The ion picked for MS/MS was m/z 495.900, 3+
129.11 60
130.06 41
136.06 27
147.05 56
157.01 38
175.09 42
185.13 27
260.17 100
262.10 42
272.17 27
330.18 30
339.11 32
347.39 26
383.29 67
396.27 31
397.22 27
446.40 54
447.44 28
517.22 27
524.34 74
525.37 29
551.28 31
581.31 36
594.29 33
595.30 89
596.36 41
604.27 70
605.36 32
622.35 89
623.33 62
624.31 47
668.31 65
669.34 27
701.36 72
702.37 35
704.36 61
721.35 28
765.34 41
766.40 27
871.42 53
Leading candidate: RLS(+79.97)GGAVPSASM(+15.99)TR
ID confidence: very strong
Could also be: none
Monoisotopic mass: 1484.6807 Da | From protein: Protein NDRG4 (Ndrg4, Q8BTG7) | Organism: Mus musculus | Neutral mass: 1484.678 Da | Order not shown by the fragments: R1-L2, S3-G5, A10-T13
Peaks accounted for:
129.11  a1
136.06  b2^2
175.09  y1
383.29  y7^2
396.27  b4-H3PO4
524.34  b6-H3PO4
551.28  b5
581.31  y5
604.27  b6-H2O
605.36  b6-H2O iso1
622.35  b6
668.31  y6
669.34  y6 iso1
721.35  b7
765.34  y7

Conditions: Derived from Mus musculus. The experiment used Orbitrap Fusion Lumos as its mass spectrometer. The fragment scans are low resolution (about ±0.5 m/z).